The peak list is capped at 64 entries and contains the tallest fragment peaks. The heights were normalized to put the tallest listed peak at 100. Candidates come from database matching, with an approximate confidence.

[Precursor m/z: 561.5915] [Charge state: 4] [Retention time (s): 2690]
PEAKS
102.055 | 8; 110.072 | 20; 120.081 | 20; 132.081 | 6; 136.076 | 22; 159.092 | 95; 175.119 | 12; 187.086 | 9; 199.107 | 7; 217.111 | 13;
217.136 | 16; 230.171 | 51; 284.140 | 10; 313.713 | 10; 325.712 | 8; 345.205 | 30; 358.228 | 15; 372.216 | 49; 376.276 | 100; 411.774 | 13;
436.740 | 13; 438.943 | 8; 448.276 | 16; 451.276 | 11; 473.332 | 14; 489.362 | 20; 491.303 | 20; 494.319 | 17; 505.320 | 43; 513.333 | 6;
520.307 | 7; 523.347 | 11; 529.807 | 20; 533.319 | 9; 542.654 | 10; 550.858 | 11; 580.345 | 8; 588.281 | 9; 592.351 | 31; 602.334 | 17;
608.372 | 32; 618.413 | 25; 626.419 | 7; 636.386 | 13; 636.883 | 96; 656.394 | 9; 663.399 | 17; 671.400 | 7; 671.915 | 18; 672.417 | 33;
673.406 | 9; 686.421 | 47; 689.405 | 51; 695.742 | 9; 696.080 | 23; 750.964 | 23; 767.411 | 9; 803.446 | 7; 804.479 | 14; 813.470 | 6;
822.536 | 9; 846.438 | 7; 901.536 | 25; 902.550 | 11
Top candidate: [+229.1629]-RELDELK[+229.1629]PWIEK[+229.1629]
Reliability: 99%
Modified residues: a TMT 6/10/11-plex tag on the N-terminus, a TMT 6/10/11-plex tag on K7 and a TMT 6/10/11-plex tag on K12 | Chemical formula: C95[13C]12H174N21[15N]3O27 | Mass error: +3.3 ppm | Intensity explained: 40% | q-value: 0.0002 | Protein: U4/U6 small nuclear ribonucleoprotein Prp3 (Prpf3, A0A8I6GK69) | Location: 6-17 | Order taken from the database: R1-D4, L6-K7
Assigned peaks: 376.276 [y1], 159.092 [imm(W)], 230.171 [intact tag], 372.216 [b4 2+], 505.320 [y2], 901.536 [y5], 618.413 [y3], 750.964 [y8 2+], 671.915 [b7 2+], 663.399 [b7-NH3 2+], 448.276 [b7 3+], 804.479 [y4], 436.740 [b5 2+], 451.276 [y5 2+], 542.654 [b9 3+], 102.055 [imm(E)], 580.345 [b10 3+], 813.470 [b9 2+]

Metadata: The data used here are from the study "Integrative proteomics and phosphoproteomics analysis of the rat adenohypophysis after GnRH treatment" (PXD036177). Sampled organism(s): Rattus norvegicus. Recorded for this sample: material: adenohypophysis; multiplexed conditions: negative control and GnRH (gonadorelin) treated. Proteins were cut into peptides with trypsin. Instrument: Q Exactive HF (fragmentation by HCD).